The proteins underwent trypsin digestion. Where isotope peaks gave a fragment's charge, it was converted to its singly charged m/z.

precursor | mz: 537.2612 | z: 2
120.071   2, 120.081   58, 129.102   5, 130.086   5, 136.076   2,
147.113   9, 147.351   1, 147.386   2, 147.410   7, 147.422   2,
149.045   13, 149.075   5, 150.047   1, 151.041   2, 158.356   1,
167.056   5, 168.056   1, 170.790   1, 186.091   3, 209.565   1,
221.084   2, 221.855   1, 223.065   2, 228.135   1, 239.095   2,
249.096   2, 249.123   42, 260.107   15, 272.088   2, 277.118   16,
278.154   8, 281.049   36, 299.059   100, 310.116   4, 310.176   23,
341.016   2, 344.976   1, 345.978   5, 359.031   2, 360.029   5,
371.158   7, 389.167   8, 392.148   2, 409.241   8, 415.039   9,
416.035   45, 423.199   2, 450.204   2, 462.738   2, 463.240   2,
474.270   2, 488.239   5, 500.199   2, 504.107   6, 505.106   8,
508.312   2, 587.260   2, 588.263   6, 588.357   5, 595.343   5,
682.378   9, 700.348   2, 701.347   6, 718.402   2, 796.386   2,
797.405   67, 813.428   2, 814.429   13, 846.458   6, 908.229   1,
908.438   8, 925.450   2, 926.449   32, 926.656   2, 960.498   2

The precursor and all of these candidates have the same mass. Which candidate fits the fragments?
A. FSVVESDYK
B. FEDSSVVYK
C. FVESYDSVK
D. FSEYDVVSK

Answer B: FEDSSVVYK.

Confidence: confident, 99%
Peak labels:
y1: 147.11
y2: 310.18
y3: 409.24
y4: 508.31
y5: 595.34
y6: 682.38
y7: 797.41
y8: 926.45
b2: 277.12
b3: 392.15
y1-H2O: 129.10
y1-NH3: 130.09
y8-H2O: 908.44
a2: 249.12
internal DSSV: 389.17
imm. F: 120.08
imm. Y: 136.08